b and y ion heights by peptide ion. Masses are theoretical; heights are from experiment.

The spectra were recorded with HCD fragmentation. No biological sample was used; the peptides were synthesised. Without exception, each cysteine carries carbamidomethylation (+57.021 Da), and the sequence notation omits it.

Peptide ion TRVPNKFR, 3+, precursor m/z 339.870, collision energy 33
258.156, 100 b2
357.224, 89 b3
322.187, 87 y2
175.119, 61 y1
450.282, 38 y3
564.325, 23 y4
568.320, 13 b5
661.378, 6 y5
331.193, 4 y5²⁺
458.777, 3 y7²⁺
225.645, 2 y3²⁺
422.245, 1 b7²⁺

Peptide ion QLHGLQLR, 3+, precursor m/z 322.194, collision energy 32
175.119, 100 y1
586.367, 91 y5
288.203, 82 y2
416.262, 47 y3
436.230, 22 b4
529.346, 14 y4
549.314, 9 b5
723.426, 6 y6
218.619, 5 b4²⁺
242.150, 5 b2

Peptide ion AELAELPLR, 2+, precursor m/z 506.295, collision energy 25
201.087, 100 b2
698.420, 100 y6
627.382, 80 y5
811.504, 78 y7
314.171, 54 b3
385.256, 43 y3
498.340, 41 y4
406.255, 32 y7²⁺
385.208, 15 b4
514.251, 8 b5
175.119, 3 y1
349.713, 2 y6²⁺
470.777, 2 y8²⁺

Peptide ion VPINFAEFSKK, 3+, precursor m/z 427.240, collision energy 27
590.822, 100 y10²⁺
509.308, 34 y4
638.351, 31 y5
542.295, 23 y9²⁺
970.499, 23 y8
571.324, 18 b5
362.240, 16 y3
485.753, 16 y8²⁺
709.388, 13 y6
424.255, 12 b4
255.158, 11 y4²⁺
856.456, 10 y7
147.113, 6 y1
197.128, 6 b2
275.208, 5 y2
642.361, 4 b6
1083.583, 4 y9
428.732, 3 y7²⁺
319.679, 2 y5²⁺
355.198, 2 y6²⁺
771.404, 2 b7

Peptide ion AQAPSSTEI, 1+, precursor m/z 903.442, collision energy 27
633.309, 100 y6
704.346, 41 y7
772.347, 11 b8
271.140, 10 b3
643.305, 8 b7
200.103, 7 b2
542.257, 5 b6
455.225, 4 b5
449.224, 2 y4
362.192, 1 y3
368.193, 1 b4
536.256, 1 y5

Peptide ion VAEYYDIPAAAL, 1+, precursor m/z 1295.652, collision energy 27
442.266, 100 y5
741.309, 47 b6
854.393, 36 b7
463.219, 10 b4
555.350, 10 y6
300.155, 9 b3
1164.557, 9 b11
626.282, 7 b5
1093.520, 7 b10
274.176, 4 y3
951.446, 3 b8
171.113, 2 b2

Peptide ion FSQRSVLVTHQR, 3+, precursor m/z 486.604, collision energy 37
541.284, 100 y4
655.868, 65 y11²⁺
640.353, 51 y5
705.368, 50 b6
818.452, 48 b7
440.236, 40 y3
303.178, 25 y2
175.119, 24 y1
606.299, 23 b5
220.622, 19 y3²⁺
753.437, 19 y6
271.146, 14 y4²⁺
612.352, 14 y10²⁺
519.267, 8 b4
917.520, 7 b8
939.537, 5 y8
235.108, 4 b2
303.653, 4 b5²⁺
320.680, 4 y5²⁺
548.323, 3 y9²⁺
852.505, 3 y7
353.188, 2 b6²⁺
377.222, 2 y6²⁺
1018.568, 2 b9